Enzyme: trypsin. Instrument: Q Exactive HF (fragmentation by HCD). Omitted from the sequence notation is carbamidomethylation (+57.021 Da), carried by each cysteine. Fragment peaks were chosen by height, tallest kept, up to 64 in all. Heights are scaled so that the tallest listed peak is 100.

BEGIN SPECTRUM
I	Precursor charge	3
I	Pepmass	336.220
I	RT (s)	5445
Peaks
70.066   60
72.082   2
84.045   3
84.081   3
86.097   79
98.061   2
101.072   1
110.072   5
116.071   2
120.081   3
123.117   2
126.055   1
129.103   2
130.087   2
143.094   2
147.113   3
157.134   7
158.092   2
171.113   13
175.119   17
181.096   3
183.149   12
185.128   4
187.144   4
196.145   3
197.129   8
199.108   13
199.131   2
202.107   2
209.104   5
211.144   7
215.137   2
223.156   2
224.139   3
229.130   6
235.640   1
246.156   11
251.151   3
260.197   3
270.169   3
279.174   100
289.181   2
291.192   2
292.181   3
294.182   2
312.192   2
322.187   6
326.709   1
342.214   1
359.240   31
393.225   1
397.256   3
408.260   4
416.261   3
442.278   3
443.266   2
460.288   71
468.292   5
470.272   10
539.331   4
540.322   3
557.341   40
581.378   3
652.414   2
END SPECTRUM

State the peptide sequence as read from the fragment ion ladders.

Neutral mass 1005.638 Da (precursor m/z 336.220, 3+).

y fragments, read from the C-terminus, starting with one water and one proton (19.018):
y1 147.113: +128.095 = K
y2 260.197: +113.084 = L/I
y3 397.256: +137.059 = H
y4 468.292: +71.036 = A
y5 581.378: +113.086 = L/I
y6 652.414: +71.036 = A
Gap from the last y ion to MH+: 354.23 = an unresolved gap

Partial sequence: <354.23>ALAHLK. L stands for leucine or isoleucine, which have the same mass.

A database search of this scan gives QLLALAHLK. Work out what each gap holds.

QLL accounts for the 354.23 gap (calc. 354.227).
The whole peptide comes to 1005.634 Da, against 1005.638 measured.

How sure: 99%
Labelled peaks:
84.045  imm(Q-NH3)
84.081  imm(K-NH3)
86.097  imm(L/I)
101.072  a1
110.072  imm(H)
129.103  y1-H2O
130.087  y1-NH3
147.113  y1
199.131  y3++
224.139  b2-H2O
260.197  y2
291.192  y5++
326.709  y6++
397.256  y3
408.260  b4-H2O
468.292  y4
581.378  y5
652.414  y6